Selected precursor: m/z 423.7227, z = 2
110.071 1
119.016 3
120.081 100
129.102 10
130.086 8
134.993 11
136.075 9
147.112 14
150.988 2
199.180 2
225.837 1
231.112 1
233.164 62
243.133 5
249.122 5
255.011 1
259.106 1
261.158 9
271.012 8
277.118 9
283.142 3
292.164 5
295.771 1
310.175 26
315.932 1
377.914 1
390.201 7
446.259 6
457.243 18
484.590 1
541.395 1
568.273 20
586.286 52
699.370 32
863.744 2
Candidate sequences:
#1 FLEFYK, probability 99%
Elemental formula: C44H59N7O10 | Precursor mass error: -1.8 ppm | Intensity explained: 89% | Measured neutral mass: 845.431 Da | Stretches of unproven order: none
Interpreted peaks: 147.112: y1 +K | 310.175: y2 +Y | 457.243: y3 +F | 586.286: y4 +E | 699.370: y5 +L | 261.158: b2 +FL | 390.201: b3 +E | 129.102: y1-H2O | 130.086: y1-NH3 | 292.164: y2-H2O | 568.273: y4-H2O | 233.164: a2 | 243.133: LE internal | 249.122: EF-CO internal | 259.106: EF-H2O internal | 277.118: EF internal | 120.081: imm F | 136.075: imm Y

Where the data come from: Organism: Homo sapiens. Cleavage enzyme: trypsin. Fragmentation mode: HCD.